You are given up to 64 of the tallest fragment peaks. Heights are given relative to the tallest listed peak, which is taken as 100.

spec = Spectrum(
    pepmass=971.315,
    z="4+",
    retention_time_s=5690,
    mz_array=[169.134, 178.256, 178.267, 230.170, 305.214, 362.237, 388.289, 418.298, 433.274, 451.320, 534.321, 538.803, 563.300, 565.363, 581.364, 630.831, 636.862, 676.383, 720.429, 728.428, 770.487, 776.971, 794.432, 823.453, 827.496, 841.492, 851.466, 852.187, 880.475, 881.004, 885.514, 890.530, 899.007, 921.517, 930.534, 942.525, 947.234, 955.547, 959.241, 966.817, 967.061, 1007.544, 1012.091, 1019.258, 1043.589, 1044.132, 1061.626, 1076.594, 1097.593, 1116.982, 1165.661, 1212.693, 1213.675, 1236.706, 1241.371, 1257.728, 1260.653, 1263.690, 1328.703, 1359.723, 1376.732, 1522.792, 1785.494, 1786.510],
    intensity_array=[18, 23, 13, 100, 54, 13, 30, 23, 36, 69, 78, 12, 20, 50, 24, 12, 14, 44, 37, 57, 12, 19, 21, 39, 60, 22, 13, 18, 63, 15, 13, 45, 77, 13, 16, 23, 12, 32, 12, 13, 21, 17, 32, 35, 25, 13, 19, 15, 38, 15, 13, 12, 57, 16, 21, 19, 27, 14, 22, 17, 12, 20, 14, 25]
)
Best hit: (tmtpro)-GATPYGGVK(tmtpro)LEDLIVK(tmtpro)DGLTDVYNK(tmtpro) (99%)
PTMs: a TMTpro tag on the N-terminus, a TMTpro tag on K9, a TMTpro tag on K16 and a TMTpro tag on K25; Matched intensity: 57%; Bonds covered: 21 of 24; From protein: Acetyl-CoA acetyltransferase, mitochondrial (Acat1, Q8QZT1); Location: 163-187; Taxon: Mus musculus; Neutral mass: 3881.231 Da; Order taken from the database: P4-Y5, G7-V8, G18-L19
Assignments: 305.214 tag ion, 362.237 b1, 433.274 b2, 451.320 y1, 534.321 b3, 565.363 y2, 720.429 b9++, 728.428 y3, 776.971 b10++, 794.432 b5, 827.496 y4, 841.492 b11++, 851.466 b6, 852.187 b16+++, 881.004 y10++, 890.530 b17+++, 899.007 b12++, 930.534 y11++, 942.525 y5, 947.234 b19+++, 955.547 b13++, 959.241 y17+++, 966.817 p-H2O++++, 967.061 p-NH3++++, 1007.544 b8, 1012.091 b14++, 1019.258 b21+++, 1061.626 b15++, 1116.982 y22+++, 1165.661 y15++, 1213.675 y8, 1328.703 y9

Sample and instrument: The sample derives from Mus musculus. Enzymatic digestion was performed using trypsin. Run on Orbitrap Fusion Lumos, fragmented with HCD.